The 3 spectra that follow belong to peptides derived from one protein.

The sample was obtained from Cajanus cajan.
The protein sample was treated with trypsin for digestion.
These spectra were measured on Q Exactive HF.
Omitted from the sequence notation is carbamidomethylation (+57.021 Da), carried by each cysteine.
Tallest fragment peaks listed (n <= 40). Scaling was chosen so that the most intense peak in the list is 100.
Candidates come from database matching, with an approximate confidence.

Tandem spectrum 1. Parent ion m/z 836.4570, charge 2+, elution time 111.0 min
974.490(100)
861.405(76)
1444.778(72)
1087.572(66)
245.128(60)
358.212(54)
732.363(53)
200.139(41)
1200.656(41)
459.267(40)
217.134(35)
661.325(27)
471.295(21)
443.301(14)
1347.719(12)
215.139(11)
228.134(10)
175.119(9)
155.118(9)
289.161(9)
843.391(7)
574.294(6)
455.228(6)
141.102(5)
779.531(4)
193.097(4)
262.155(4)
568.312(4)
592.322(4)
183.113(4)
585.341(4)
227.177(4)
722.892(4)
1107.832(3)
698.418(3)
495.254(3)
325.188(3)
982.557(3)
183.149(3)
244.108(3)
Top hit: NIPFLLLEASDAVGGR
How sure: 99%
Alternatives: none in contention
Fragment annotation:
  175.119 y1
  289.161 y3
  459.267 y5
  574.294 y6
  661.325 y7
  732.363 y8
  861.405 y9
  974.490 y10
  1087.572 y11
  1200.656 y12
  1347.719 y13
  1444.778 y14
  722.892 y14²⁺
  228.134 b2
  325.188 b3
  585.341 b5
  698.418 b6
  843.391 y9-H2O
  592.322 y12-NH3²⁺
  455.228 b4-NH3
  568.312 b5-NH3
  200.139 a2
  217.134 int(PF-CO)
  227.177 int(LL)
  245.128 int(PF)
  358.212 int(IPF)
  471.295 int(IPFL)

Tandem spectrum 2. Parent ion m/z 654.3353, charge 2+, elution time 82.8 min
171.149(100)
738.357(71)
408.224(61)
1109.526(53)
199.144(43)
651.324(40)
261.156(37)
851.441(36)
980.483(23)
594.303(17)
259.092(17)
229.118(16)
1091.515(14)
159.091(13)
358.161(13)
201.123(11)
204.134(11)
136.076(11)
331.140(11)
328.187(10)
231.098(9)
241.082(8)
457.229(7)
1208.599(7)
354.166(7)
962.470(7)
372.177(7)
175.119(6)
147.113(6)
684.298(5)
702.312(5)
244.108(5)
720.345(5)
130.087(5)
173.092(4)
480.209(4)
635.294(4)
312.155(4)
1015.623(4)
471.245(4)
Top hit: VVEELSGWFGGK
How sure: 99%
Alternatives: none in contention
Fragment annotation:
  147.113 y1
  204.134 y2
  261.156 y3
  408.224 y4
  594.303 y5
  651.324 y6
  738.357 y7
  851.441 y8
  980.483 y9
  1109.526 y10
  1208.599 y11
  199.144 b2
  328.187 b3
  457.229 b4
  130.087 y1-NH3
  720.345 y7-H2O
  962.470 y9-H2O
  1091.515 y10-H2O
  171.149 a2
  201.123 int(LS)
  229.118 int(VE)
  231.098 int(EE-CO)
  241.082 int(EE-H2O)
  244.108 int(GW)
  259.092 int(EE)
  331.140 int(SGW)
  354.166 int(EEL-H2O)
  358.161 int(VEE)
  372.177 int(EEL)
  471.245 int(VEEL)
  159.091 W immonium

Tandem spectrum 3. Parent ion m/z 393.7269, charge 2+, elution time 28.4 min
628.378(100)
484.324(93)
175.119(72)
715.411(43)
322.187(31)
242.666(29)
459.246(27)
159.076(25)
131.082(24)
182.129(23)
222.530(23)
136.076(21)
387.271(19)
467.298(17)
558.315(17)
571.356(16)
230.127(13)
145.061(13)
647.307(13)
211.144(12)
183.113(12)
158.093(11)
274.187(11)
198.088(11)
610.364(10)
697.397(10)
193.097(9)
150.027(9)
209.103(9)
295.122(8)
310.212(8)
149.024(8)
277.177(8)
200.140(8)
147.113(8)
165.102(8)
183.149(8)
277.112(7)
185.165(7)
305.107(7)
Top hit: ASGSPLVR
How sure: 99%
Alternatives: none in contention
Fragment annotation:
  175.119 y1
  274.187 y2
  387.271 y3
  484.324 y4
  242.666 y4²⁺
  571.356 y5
  628.378 y6
  715.411 y7
  159.076 b2
  158.093 y1-NH3
  467.298 y4-NH3
  277.177 y5-H2O²⁺
  610.364 y6-H2O
  697.397 y7-H2O
  198.088 b3-H2O
  131.082 a2
  145.061 int(SG)
  183.149 int(PL-CO)
  211.144 int(PL)
  310.212 int(PLV)

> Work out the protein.
Protoporphyrinogen oxidase (KK1_023546, A0A151T226).

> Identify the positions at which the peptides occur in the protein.
NIPFLLLEASDAVGGR (65-80), ASGSPLVR (272-279), VVEELSGWFGGK (390-401).

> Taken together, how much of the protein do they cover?
The peptides cover 36 of the 472 residues, i.e. 8%.